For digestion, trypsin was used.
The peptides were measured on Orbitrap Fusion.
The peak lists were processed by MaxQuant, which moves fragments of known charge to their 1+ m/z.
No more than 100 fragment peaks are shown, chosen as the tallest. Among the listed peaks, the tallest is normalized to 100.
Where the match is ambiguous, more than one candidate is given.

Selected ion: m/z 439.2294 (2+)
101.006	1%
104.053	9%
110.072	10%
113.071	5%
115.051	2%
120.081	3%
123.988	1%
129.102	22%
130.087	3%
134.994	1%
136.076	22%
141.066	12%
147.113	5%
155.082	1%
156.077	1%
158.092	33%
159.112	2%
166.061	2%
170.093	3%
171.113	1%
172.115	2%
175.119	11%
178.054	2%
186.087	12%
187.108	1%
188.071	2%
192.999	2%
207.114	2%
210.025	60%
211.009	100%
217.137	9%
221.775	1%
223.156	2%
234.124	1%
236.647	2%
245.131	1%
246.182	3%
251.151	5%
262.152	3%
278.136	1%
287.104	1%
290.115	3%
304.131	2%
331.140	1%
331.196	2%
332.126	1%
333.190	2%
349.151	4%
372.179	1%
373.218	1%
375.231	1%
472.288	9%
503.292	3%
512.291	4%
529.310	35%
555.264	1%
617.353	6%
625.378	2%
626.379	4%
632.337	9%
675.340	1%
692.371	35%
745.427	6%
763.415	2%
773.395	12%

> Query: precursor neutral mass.
876.444 Da. Working: subtract the proton mass 1.00728 from the m/z, then multiply by 2.

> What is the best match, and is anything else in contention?
NAYGPTVR
Assignment confidence: 0.99
Other candidates: none in contention

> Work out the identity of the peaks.
- 136.08: imm(Y)
- 158.09: a2
- 175.12: y1
- 186.09: b2
- 236.65: y4^2
- 331.14: b3-H2O
- 332.13: b3-NH3
- 349.15: b3
- 375.23: y3
- 472.29: y4
- 529.31: y5
- 675.34: y6-NH3
- 692.37: y6
- 763.42: y7

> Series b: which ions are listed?
b2 and b3.

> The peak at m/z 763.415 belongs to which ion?
The signal at m/z 763.415 is annotated y7: the last 7 residues (AYGPTVR), charge 1+.

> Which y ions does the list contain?
y1, y3, y4, y5, y6 and y7.